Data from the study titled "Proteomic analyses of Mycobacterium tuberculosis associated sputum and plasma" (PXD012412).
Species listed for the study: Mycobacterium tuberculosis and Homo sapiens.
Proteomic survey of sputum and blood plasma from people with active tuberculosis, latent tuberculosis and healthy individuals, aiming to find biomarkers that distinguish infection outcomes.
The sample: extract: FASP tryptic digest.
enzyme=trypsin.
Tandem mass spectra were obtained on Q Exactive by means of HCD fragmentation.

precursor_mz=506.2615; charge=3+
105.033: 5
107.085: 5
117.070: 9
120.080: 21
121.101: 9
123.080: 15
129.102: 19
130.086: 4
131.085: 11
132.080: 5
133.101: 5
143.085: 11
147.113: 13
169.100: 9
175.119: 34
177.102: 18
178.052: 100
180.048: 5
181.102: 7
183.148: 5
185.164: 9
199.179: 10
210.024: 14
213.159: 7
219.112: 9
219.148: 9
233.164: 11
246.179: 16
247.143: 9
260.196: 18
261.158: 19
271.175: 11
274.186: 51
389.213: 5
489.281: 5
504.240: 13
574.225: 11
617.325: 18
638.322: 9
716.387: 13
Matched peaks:
- y1 +R, 175.119
- y2 +V, 274.186
- y3 +D, 389.213
- y4 +D, 504.240
- y5 +L, 617.325
- y6 +V, 716.387
- b6-NH3, 574.225
- a1, 177.102
- imm. F, 120.080
Peptide: [Carbamidomethyl]-FGQGSGPIVLDDVR
Estimated probability: 35%
Other possibilities: other (65%)
Neutral mass: 1515.763 Da